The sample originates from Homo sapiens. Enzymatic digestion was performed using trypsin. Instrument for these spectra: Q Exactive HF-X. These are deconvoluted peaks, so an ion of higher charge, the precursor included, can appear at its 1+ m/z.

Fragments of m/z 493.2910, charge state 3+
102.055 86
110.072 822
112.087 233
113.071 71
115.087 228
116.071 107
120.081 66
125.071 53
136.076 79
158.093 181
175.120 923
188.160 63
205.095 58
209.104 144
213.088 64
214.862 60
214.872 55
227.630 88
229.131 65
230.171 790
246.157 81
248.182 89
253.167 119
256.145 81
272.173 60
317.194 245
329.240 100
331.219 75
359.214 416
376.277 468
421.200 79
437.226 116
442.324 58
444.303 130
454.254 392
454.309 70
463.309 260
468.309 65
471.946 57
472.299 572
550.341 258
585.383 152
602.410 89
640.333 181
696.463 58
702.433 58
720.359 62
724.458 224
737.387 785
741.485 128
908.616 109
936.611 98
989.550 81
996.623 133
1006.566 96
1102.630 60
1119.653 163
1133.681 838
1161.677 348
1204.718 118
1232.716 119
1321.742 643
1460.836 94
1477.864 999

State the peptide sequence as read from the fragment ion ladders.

The precursor ion (m/z 493.2910, charge 3+) has a neutral mass of 1476.851 Da.

The y ions, taken from the C-terminus, build up from water plus a proton (19.018):
y1 175.120: +156.102 = R
y2 246.157: +71.037 = A
y3 317.194: +71.037 = A
y4 454.254: +137.060 = H
y5 640.333: +186.079 = W
y6 737.387: +97.054 = P
y8 1006.566: +269.179 = a gap that fits L/I + R (order open)
y9 1119.653: +113.087 = L/I
Interval from the last y ion to the full peptide (MH+): 358.21 = E with the terminal +229.16

For the b series, read from the N-terminus and start from a proton (1.007):
b1 359.214: +358.207 = E with the terminal +229.16
b2 472.299: +113.085 = L/I
b3 585.383: +113.084 = L/I
b4 741.485: +156.102 = R
b ion 1161.677: +420.192 = a gap, not read here
b ion 1232.716: +71.039 = A
What remains between the final b ion and the whole peptide (MH+, less water)? 227.13 = a gap that fits A + R, or L/I + N, or Q + V (order open)

The matched peptide reads [+229.1629]-EILRPWHAAR and has a calculated mass of 1476.852 Da. The ladders do not distinguish L from I.

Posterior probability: 99%
What each peak is:
| m/z | ion |
|---|---|
| 102.055 | immonium E |
| 110.072 | immonium H |
| 112.087 | immonium R-NH3 |
| 158.093 | y1-NH3+ |
| 175.120 | y1+ |
| 209.104 | internal HA |
| 227.630 | y4++ |
| 229.131 | y2-NH3+ |
| 230.171 | tag ion |
| 246.157 | y2+ |
| 317.194 | y3+ |
| 331.219 | a1+ |
| 359.214 | b1+ |
| 421.200 | internal PWH |
| 437.226 | y4-NH3+ |
| 444.303 | a2+ |
| 454.254 | y4+ |
| 472.299 | b2+ |
| 585.383 | b3+ |
| 640.333 | y5+ |
| 720.359 | y6-NH3+ |
| 724.458 | b4-NH3+ |
| 737.387 | y6+ |
| 741.485 | b4+ |
| 989.550 | y8-NH3+ |
| 1006.566 | y8+ |
| 1102.630 | y9-NH3+ |
| 1119.653 | y9+ |
| 1133.681 | a7+ |
| 1161.677 | b7+ |
| 1204.718 | a8+ |
| 1232.716 | b8+ |
| 1477.864 | precursor+ |